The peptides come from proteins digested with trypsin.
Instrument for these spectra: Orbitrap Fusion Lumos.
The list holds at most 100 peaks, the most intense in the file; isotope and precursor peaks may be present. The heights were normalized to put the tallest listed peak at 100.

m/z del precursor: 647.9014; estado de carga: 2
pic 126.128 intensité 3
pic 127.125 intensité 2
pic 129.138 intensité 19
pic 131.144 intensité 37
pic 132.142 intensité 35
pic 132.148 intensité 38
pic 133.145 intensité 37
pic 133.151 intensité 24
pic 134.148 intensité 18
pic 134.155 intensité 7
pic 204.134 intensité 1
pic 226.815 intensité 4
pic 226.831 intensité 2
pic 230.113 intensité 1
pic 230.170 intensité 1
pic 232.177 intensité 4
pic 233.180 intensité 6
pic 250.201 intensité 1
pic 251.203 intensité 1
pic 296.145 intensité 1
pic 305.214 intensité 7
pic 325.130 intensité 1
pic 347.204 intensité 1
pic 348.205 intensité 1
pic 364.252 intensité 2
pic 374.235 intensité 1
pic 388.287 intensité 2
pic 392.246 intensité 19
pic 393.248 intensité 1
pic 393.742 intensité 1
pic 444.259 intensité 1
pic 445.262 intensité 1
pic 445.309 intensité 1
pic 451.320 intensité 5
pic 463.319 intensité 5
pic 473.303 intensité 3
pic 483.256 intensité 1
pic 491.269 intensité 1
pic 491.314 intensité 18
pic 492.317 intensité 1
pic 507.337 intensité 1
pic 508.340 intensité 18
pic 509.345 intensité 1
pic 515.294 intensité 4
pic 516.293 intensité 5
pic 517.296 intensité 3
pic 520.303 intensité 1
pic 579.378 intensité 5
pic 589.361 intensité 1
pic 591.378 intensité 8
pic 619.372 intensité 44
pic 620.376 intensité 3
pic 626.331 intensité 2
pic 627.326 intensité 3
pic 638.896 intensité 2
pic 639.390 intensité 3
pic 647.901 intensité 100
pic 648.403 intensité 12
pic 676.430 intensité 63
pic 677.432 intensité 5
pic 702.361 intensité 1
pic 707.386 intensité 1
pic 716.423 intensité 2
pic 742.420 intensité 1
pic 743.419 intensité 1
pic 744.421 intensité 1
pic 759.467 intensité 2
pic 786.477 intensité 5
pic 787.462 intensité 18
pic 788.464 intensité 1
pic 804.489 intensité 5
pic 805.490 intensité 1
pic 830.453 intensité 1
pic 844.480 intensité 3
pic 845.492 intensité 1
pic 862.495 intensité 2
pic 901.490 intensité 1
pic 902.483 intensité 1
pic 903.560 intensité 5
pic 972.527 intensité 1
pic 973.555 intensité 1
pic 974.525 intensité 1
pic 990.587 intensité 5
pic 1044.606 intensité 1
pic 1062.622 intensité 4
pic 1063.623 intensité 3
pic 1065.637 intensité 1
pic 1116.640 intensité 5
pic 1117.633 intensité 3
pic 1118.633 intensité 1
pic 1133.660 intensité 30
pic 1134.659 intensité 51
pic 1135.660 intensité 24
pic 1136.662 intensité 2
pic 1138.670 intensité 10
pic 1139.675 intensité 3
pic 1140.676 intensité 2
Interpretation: [+304.2071]-SVQPAGK[+304.2071]
Certainty: high, 99%
Mods: a TMTpro tag on the N-terminus and a TMTpro tag on K7 | Formula: C45[13C]14H101N11[15N]4O16 | Monoisotopic mass: 1293.7902 Da | Matched intensity: 74% | Backbone bonds with an ion: 6 of 6 | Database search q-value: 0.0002
Matched peaks: 451.320 [y1], 508.340 [y2], 579.378 [y3], 676.430 [y4], 804.489 [y5], 903.560 [y6], 392.246 [b1], 491.314 [b2], 619.372 [b3], 716.423 [b4], 787.462 [b5], 844.480 [b6], 473.303 [b2-18], 364.252 [a1], 463.319 [a2], 591.378 [a3], 759.467 [a5], 638.896 [parent-18^2+], 639.390 [parent-17^2+], 647.901 [parent^2+], 305.214 [tag ion], 126.128 [reporter], 127.125 [reporter], 129.138 [reporter], 131.144 [reporter], 132.142 [reporter], 132.148 [reporter], 133.145 [reporter], 133.151 [reporter], 134.148 [reporter], 134.155 [reporter], 393.248 [b1 isotope], 492.317 [b2 isotope], 509.345 [y2 isotope], 620.376 [b3 isotope], 648.403 [parent^2+ isotope], 677.432 [y4 isotope], 788.464 [b5 isotope], 805.490 [y5 isotope]